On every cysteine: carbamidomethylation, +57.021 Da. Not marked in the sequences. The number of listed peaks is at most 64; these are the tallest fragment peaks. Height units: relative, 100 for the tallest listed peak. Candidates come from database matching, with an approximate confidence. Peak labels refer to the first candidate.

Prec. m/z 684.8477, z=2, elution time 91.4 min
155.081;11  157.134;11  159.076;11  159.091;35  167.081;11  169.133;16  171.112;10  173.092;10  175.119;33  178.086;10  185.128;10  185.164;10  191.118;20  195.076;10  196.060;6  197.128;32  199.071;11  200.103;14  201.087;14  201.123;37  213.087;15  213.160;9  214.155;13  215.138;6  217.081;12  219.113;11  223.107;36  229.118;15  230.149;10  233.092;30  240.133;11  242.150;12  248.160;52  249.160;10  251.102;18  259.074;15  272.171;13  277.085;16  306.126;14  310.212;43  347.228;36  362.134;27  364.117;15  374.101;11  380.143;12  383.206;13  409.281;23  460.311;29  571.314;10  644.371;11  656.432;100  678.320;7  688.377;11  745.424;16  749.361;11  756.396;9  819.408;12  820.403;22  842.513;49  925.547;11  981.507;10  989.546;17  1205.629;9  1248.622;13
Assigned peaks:
y2 +TK	248.16
y3 +V	347.23
y4 +I	460.31
y6 +PV	656.43
y7 +W	842.51
y8 +M[Oxidation]	989.55
y10 +SE	1205.63
b2 +YS	251.10
b3 +E	380.14
y2-H2O	230.15
y8-CH4SO	925.55
b2-H2O	233.09
b3-H2O	362.13
a2	223.11
int. PVI	310.21
int. SEM[Oxidation]	364.12
int. WPV	383.21
int. PVIV	409.28
imm W	159.09
Suggested sequence: YSEM[Oxidation]WPVIVTK
Match probability: 0.99
Modified residues: oxidation on M4
Molecular formula: C64H97N13O18S
Calculated monoisotopic mass: 1367.6795 Da
Protein's organism: Ruegeria pomeroyi
Precursor neutral mass: 1367.681 Da

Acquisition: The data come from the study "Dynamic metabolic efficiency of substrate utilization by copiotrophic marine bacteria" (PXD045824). The study's record names Alteromonas macleodii and Ruegeria pomeroyi DSS-3. Recorded for this sample: strain: DSS-3; material: cells; medium: acetate. Digest: trypsin. Mass spectrometer used: Orbitrap Fusion.